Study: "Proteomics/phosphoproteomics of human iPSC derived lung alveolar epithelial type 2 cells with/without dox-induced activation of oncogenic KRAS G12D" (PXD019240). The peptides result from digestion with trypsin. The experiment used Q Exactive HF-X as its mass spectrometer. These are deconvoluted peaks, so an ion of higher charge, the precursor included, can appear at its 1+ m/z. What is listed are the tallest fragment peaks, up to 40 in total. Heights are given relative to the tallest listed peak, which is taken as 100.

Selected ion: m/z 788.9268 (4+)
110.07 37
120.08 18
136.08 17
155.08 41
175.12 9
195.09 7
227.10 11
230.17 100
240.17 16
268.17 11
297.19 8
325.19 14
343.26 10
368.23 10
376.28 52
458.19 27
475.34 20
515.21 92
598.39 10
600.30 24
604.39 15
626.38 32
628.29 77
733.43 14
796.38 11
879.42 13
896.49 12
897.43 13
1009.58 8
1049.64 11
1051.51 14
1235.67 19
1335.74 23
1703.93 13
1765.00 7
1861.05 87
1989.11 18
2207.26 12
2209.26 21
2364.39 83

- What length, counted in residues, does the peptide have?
  It contains 25 residues.

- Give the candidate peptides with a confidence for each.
  [+42.0106]-MFHGIPATPGIGAPGNK[+229.1629]PELYEEVK[+229.1629] - 99%

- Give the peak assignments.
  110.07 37 Imm-H
120.08 18 Imm-F
136.08 17 Imm-Y
155.08 41 internal-PG
175.12 9 none
195.09 7 internal-HG
227.10 11 internal-PE
230.17 100 whole tag
240.17 16 none
268.17 11 internal-GIP
297.19 8 none
325.19 14 internal-PGIG
343.26 10 none
368.23 10 none
376.28 52 y1
458.19 27 b3
475.34 20 y2
515.21 92 b4
598.39 10 none
600.30 24 a5
604.39 15 y3
626.38 32 internal-PGNK[+229.1629]
628.29 77 b5
733.43 14 y4
796.38 11 b7
879.42 13 b8-H2O
896.49 12 y5
897.43 13 b8
1009.58 8 y6
1049.64 11 none
1051.51 14 b10
1235.67 19 y8
1335.74 23 none
1703.93 13 none
1765.00 7 none
1861.05 87 y12
1989.11 18 y14
2207.26 12 none
2209.26 21 none
2364.39 83 none

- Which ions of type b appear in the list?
  b3, b4, b5, b7, b8 and b10.

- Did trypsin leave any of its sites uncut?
  None.